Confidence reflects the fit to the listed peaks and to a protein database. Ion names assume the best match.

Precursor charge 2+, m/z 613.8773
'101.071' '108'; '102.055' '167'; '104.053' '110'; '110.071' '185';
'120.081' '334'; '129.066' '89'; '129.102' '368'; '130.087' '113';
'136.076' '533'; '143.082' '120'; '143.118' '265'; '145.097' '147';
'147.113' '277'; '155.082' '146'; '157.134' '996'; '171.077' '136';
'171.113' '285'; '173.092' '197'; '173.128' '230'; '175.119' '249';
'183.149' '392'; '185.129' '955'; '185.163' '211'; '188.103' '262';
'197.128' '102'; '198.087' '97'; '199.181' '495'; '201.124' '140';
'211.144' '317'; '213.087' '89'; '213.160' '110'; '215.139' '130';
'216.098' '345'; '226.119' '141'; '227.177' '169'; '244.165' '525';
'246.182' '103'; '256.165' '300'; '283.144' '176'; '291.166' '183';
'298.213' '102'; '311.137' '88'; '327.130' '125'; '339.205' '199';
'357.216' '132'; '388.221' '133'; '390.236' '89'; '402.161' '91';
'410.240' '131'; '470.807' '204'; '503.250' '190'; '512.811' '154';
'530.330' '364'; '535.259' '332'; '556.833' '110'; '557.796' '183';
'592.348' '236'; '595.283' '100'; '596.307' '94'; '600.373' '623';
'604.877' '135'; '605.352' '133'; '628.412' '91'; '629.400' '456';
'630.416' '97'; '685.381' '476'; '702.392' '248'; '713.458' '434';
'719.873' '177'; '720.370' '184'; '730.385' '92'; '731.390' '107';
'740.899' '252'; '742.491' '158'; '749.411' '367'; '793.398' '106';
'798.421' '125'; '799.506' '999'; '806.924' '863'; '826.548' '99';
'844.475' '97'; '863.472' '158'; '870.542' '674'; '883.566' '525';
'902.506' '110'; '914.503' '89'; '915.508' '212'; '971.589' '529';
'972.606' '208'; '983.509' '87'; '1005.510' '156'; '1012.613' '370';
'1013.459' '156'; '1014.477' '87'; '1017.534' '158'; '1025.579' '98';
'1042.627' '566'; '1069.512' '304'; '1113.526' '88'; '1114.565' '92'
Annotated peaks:
- 147.113: y1
- 246.182: y2
- 530.330: y5
- 629.400: y6
- 742.491: y7
- 799.506: y8
- 870.542: y9
- 971.589: y10
- 1042.627: y11
- 185.129: b2
- 256.165: b3
- 357.216: b4
- 129.102: y1-H2O
- 130.087: y1-NH3
- 512.811: y11-H2O(2+)
- 339.205: b4-H2O
- 410.240: b5-H2O
- 157.134: a2
- 604.877: p-H2O(2+)
Peptide: ALATAGLVGNIVK (near certain)
Monoisotopic mass: 1225.7394 Da | Error: +0.5 ppm | Cleavages seen: 9 of 12 | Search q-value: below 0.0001 | Precursor neutral mass: 1225.740 Da
Likely also present: NTEGILPLVSGK (2+), giving b2 216.098, y3 291.166, y4 390.236, b4 402.161, y6 600.373, y7 713.458, y9 883.566

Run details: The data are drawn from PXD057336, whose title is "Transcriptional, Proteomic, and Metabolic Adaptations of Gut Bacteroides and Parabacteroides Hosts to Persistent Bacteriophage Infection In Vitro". The digest was prepared with trypsin. Instrument and fragmentation method: Orbitrap Exploris 480, HCD.